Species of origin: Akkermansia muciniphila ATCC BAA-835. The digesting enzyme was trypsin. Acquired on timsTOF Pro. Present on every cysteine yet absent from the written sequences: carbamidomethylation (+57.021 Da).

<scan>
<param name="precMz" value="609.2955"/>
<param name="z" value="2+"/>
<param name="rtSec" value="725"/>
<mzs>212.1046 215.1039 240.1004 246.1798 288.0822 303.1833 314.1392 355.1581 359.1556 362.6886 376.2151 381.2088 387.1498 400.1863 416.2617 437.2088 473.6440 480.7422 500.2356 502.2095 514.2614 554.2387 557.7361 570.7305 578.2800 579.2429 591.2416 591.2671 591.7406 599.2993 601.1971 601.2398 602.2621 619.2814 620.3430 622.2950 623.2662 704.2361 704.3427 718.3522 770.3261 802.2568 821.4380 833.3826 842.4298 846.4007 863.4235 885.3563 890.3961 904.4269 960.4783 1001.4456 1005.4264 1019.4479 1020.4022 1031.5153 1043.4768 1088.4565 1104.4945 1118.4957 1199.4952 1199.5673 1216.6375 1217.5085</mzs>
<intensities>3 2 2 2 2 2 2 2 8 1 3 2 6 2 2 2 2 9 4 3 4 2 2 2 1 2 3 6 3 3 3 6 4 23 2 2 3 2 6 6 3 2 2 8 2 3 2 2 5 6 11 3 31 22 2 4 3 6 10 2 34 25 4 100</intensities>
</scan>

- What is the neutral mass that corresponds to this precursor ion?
  M = (m/z − 1.00728) × 2 = 1216.576 Da.

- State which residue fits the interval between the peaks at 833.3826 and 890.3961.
  Difference 57.0135, in line with glycine (G) (residue mass 57.0215).

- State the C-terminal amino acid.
  Residue: arginine (R).

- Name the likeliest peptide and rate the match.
  IVN(+0.98)GDVPESMR
Confidence in the match: 99%
Other possibilities: none close

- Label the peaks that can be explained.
  internal N(+0.98)GD at 288.0822, internal VN(+0.98)GD at 387.1498, b5 at 500.2356, b6 at 599.2993, y5-NH3 at 602.2621, y5 at 619.2814, y6 at 718.3522, y7 at 833.3826, y8 at 890.3961, y9 at 1005.4264, b10 at 1043.4768, y10 at 1104.4945

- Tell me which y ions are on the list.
  y5, y6, y7, y8, y9 and y10.

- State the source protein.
  Chaperone protein ClpB (clpB, B2UQD4), residues 222 to 232.